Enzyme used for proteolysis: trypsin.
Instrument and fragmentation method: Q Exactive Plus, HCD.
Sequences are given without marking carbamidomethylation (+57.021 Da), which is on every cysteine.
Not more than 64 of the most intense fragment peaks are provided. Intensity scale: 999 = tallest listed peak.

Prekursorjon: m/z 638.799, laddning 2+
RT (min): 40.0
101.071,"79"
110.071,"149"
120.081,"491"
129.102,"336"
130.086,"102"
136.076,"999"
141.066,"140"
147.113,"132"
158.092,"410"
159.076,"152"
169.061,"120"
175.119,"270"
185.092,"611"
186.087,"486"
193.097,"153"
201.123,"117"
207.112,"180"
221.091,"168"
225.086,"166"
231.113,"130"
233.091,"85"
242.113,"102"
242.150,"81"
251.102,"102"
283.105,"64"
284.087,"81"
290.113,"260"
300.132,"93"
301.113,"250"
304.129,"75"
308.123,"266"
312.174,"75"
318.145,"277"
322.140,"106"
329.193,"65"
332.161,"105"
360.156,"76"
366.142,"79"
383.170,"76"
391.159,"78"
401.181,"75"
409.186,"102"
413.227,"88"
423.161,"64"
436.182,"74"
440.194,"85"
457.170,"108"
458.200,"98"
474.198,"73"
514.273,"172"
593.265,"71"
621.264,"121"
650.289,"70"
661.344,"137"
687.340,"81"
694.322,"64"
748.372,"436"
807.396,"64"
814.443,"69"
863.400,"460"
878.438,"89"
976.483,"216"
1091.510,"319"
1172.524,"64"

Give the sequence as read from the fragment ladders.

Taking the precursor at m/z 638.799 with its charge of 2+, we get a neutral mass of 1275.583 Da.

y series read C-terminus first; origin at water plus a proton (19.018):
y1 175.119: +156.101 = R
y2 312.174: +137.055 = H
y3 413.227: +101.053 = T
y4 514.273: +101.046 = T
y5 661.344: +147.071 = F
y6 748.372: +87.028 = S
y7 863.400: +115.028 = D
y8 976.483: +113.083 = L/I
y9 1091.510: +115.027 = D
Last y ion to MH+: 185.08 = a gap that may be A + N, or G + Q (this step gives no order)

b-ion ladder, read starting at the N-terminus, from a single proton (1.007):
b2 186.087: +185.080 = a gap that may be A + N, or G + Q (this step gives no order)
b3 301.113: +115.026 = D

What the steps support is (185.080 Da)DLDSFTTHR; they leave the rest open. L = Leu or Ile.

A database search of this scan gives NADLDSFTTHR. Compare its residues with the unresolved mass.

185.080 Da is NA, whose residues add up to 185.080.
Its calculated mass is 1275.584 Da, and the precursor gives 1275.583.

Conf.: firm
Fragment assignments:
immonium H 110.07
immonium F 120.08
a2 158.09
b2-NH3 169.06
y1 175.12
b2 186.09
b3-H2O 283.11
b3-NH3 284.09
b3 301.11
y2 312.17
y3 413.23
y4 514.27
y5 661.34
y6 748.37
y7 863.40
y8 976.48
y9 1091.51